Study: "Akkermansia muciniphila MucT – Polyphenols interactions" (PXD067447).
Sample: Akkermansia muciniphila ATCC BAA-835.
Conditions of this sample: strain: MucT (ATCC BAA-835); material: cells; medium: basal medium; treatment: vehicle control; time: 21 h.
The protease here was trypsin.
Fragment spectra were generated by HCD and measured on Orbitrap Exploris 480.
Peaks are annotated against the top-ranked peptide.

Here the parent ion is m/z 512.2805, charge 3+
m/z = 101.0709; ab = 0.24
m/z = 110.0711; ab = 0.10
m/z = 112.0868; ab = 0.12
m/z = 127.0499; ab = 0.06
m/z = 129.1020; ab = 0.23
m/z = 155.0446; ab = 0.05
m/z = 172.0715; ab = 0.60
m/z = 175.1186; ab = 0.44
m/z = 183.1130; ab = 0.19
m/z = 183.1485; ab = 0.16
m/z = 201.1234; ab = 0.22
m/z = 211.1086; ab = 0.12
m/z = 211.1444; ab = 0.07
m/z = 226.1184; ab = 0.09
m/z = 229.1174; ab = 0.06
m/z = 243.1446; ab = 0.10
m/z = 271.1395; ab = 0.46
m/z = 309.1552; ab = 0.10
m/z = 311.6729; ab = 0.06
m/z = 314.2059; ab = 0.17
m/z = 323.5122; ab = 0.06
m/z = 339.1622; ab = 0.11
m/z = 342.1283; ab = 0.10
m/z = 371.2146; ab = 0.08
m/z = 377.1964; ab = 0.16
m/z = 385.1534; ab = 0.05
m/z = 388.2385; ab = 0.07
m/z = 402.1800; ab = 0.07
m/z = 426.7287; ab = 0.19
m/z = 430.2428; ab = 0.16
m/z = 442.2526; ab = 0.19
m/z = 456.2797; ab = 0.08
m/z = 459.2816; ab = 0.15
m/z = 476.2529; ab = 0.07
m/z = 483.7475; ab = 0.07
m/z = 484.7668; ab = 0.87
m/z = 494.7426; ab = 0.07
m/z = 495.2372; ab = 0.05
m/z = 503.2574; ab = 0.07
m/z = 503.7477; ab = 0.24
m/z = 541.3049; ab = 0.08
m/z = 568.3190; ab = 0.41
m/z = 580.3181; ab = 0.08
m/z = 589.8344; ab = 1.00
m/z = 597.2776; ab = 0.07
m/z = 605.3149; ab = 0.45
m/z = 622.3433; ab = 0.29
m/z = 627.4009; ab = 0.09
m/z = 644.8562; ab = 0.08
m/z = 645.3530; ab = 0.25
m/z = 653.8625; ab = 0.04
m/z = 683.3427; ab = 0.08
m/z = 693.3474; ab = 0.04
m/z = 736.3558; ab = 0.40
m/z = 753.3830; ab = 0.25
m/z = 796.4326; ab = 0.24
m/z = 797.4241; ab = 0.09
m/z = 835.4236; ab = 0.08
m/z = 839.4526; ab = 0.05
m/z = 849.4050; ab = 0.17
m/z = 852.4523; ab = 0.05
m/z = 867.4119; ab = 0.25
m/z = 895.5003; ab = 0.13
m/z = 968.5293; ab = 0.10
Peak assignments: 101.07: imm(Q); 112.09: imm(R-NH3); 175.12: y1; 201.12: a2; 211.11: b2-H2O; 229.12: b2; 314.21: y5++; 339.16: b3-H2O; 342.13: int(PED); 476.25: y8-NH3++; 484.77: y8++; 541.30: y9++; 589.83: y10++; 627.40: y5; 644.86: y11-H2O++; 645.35: y11-NH3++; 653.86: y11++; 968.53: y8
Candidates, best first:
  EVQPIPEDKPARR, 0.90
Molecular formula: C66H111N21O21 | Precursor error: -4.3 ppm | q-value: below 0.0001 | Protein: RNA helicase (Amuc_0452, B2UNH8) | Organism: Akkermansia muciniphila | Measured neutral mass: 1533.820 Da
Likely also present: KVLDPAQPR (2+), giving 456.28: b4; 568.32: y5; 683.34: y6; 796.43: y7; 895.50: y8